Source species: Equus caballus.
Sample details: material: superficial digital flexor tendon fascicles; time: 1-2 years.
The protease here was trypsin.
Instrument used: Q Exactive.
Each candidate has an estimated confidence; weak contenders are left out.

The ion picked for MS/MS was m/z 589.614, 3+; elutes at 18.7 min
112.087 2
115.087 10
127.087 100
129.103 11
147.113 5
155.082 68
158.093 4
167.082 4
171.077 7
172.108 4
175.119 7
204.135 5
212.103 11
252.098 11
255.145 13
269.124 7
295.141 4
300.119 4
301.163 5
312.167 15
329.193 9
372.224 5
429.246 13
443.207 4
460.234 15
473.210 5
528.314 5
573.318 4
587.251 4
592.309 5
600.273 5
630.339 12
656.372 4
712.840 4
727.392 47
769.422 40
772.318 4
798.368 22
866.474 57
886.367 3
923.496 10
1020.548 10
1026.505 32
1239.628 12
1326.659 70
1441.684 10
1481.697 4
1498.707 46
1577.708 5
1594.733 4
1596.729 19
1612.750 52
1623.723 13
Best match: GPNGDSGRP[Oxidation]GEPGLMGPR (0.70) / other (0.30)
Observed mass: 1765.820 Da
Marked peaks: 112.09: R-NH3 immonium | 127.09: a2 | 155.08: b2 | 158.09: y1-NH3 | 171.08: int(P[Oxidation]G) | 175.12: y1 | 212.10: int(PN) | 252.10: b3-NH3 | 255.15: y2-NH3 | 269.12: b3 | 300.12: int(P[Oxidation]GE) | 301.16: int(SGR) | 312.17: y3-NH3 | 329.19: y3 | 443.21: y4-NH3 | 460.23: y4 | 573.32: y5 | 630.34: y6 | 712.84: y14-NH3^2+ | 727.39: y7 | 798.37: y16-NH3^2+ | 1026.51: y10 | 1239.63: y12 | 1326.66: y13 | 1441.68: y14 | 1498.71: y15 | 1594.73: y16-H2O | 1612.75: y16